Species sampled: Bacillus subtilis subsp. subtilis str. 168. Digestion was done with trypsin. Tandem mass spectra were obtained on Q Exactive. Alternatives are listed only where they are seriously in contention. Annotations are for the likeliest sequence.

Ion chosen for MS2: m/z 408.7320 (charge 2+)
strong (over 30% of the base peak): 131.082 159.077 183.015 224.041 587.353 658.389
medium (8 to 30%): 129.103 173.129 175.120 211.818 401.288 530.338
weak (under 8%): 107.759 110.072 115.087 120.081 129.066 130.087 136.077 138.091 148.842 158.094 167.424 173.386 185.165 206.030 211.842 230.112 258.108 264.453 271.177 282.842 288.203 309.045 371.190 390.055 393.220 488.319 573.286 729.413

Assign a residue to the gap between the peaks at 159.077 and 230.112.
Observed difference: 71.035. Matching residue: alanine (A). Residue mass: 71.037.

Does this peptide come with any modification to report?
Negative.

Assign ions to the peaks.
175.120 (y1 +R) | 288.203 (y2 +I) | 401.288 (y3 +I) | 587.353 (y5 +GE) | 658.389 (y6 +A) | 159.077 (b2 +SA) | 230.112 (b3 +A) | 158.094 (y1-17) | 271.177 (y2-17) | 131.082 (a2) | 129.066 (internal-AG) | 258.108 (internal-AGE)

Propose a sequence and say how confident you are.
SAAGEIIR
Conf.: 99%

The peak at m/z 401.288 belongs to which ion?
The peak at m/z 401.288 belongs to y3, i.e. the last 3 residues (IIR), charge 1+.

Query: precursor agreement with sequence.
The calculated m/z is 408.7323, so the error is -0.8 ppm.

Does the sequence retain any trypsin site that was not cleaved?
Zero missed sites.

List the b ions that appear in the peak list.
b2 and b3.